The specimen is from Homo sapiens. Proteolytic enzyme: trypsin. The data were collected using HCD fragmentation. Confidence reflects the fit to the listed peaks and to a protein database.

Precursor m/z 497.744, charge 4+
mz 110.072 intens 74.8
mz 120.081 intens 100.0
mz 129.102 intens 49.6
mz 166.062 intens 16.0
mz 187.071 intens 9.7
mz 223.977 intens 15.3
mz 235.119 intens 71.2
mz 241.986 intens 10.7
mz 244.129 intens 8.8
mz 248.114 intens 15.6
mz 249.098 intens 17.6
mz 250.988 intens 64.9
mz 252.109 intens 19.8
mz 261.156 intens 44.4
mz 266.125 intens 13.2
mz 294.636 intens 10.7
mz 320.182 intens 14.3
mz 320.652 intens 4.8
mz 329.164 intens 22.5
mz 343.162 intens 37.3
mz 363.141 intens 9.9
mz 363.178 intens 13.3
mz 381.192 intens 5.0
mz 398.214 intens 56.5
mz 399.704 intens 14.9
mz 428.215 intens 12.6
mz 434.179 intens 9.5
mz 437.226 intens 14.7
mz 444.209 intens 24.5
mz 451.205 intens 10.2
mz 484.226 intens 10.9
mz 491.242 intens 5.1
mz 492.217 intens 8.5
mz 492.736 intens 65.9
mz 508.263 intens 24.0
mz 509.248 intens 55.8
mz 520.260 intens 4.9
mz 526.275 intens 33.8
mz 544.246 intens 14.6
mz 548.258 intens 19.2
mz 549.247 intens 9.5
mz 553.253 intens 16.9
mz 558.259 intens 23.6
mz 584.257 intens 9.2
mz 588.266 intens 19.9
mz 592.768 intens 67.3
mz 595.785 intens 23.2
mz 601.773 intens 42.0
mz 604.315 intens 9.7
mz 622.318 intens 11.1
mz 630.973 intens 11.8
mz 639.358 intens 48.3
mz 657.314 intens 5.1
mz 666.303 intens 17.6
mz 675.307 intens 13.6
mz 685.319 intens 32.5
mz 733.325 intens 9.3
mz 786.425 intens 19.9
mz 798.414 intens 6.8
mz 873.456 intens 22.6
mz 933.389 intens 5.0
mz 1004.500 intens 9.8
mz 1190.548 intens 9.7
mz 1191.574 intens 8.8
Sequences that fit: {"PHQGQHIGEMSFLQHNK": "99%"}
Calculated monoisotopic mass: 1986.9483 Da | Backbone bonds with an ion: 14 of 16 | Neutral mass: 1986.947 Da | Order not shown by the fragments: G4-Q5, N16-K17
Ions assigned: 110.072 = imm(H), 120.081 = imm(F), 129.102 = y1-H2O, 187.071 = int. GE, 235.119 = b2, 244.129 = y2-NH3, 252.109 = int. HN, 261.156 = y2, 266.125 = int. HQ, 320.182 = y5 2+, 343.162 = b6 2+, 363.178 = b3, 381.192 = y3-NH3, 398.214 = y3, 399.704 = b7 2+, 428.215 = b8 2+, 451.205 = int. HQGQ, 484.226 = b9-NH3 2+, 492.736 = b9 2+, 508.263 = y4-H2O, 509.248 = y4-NH3, 520.260 = a5, 526.275 = y4, 548.258 = b5, 549.247 = b10-H2O 2+, 558.259 = b10 2+, 592.768 = b11-H2O 2+, 595.785 = y10 2+, 601.773 = b11 2+, 630.973 = y16 3+, 639.358 = y5, 666.303 = b12-H2O 2+, 675.307 = b12 2+, 685.319 = b6, 786.425 = y6, 873.456 = y7, 1004.500 = y8